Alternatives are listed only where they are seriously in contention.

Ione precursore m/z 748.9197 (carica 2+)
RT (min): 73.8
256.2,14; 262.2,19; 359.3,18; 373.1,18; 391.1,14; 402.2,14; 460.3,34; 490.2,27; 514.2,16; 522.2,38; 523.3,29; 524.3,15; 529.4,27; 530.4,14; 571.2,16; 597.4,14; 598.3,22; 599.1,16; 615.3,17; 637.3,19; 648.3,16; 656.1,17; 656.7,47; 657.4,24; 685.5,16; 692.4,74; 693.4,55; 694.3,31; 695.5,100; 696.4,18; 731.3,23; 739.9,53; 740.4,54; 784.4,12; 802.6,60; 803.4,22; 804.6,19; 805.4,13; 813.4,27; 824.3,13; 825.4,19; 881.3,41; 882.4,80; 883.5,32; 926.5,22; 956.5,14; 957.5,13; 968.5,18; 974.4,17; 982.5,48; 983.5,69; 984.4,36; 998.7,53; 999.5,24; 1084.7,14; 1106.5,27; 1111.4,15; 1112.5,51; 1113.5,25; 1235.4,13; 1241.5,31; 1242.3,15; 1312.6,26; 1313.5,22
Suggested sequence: GTVLQPLQTVTPSR 0.50 or something unlisted 0.50
Peaks accounted for:
256.2,14 none; 262.2,19 y2; 359.3,18 y3; 373.1,18 none; 391.1,14 none; 402.2,14 none; 460.3,34 y4; 490.2,27 none; 514.2,16 none; 522.2,38 none; 523.3,29 none; 524.3,15 none; 529.4,27 none; 530.4,14 none; 571.2,16 none; 597.4,14 none; 598.3,22 none; 599.1,16 none; 615.3,17 none; 637.3,19 none; 648.3,16 none; 656.1,17 none; 656.7,47 none; 657.4,24 none; 685.5,16 none; 692.4,74 none; 693.4,55 none; 694.3,31 none; 695.5,100 none; 696.4,18 none; 731.3,23 none; 739.9,53 p-H2O^2; 740.4,54 none; 784.4,12 none; 802.6,60 none; 803.4,22 none; 804.6,19 none; 805.4,13 none; 813.4,27 none; 824.3,13 none; 825.4,19 none; 881.3,41 none; 882.4,80 none; 883.5,32 none; 926.5,22 none; 956.5,14 none; 957.5,13 none; 968.5,18 none; 974.4,17 none; 982.5,48 none; 983.5,69 none; 984.4,36 none; 998.7,53 y9; 999.5,24 y9+i; 1084.7,14 none; 1106.5,27 none; 1111.4,15 none; 1112.5,51 none; 1113.5,25 none; 1235.4,13 none; 1241.5,31 none; 1242.3,15 none; 1312.6,26 none; 1313.5,22 none

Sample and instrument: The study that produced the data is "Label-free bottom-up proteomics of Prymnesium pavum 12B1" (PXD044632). Sample origin: Prymnesium parvum. Sample conditions: strain: 12B1; material: lyophilized cell pellet; extract: tryptic peptides (urea/SDS lysate). Enzymatic digestion was performed using trypsin. Mass spectrometer Orbitrap Fusion, fragmentation CID. The fragment scans are low resolution (about ±0.5 m/z).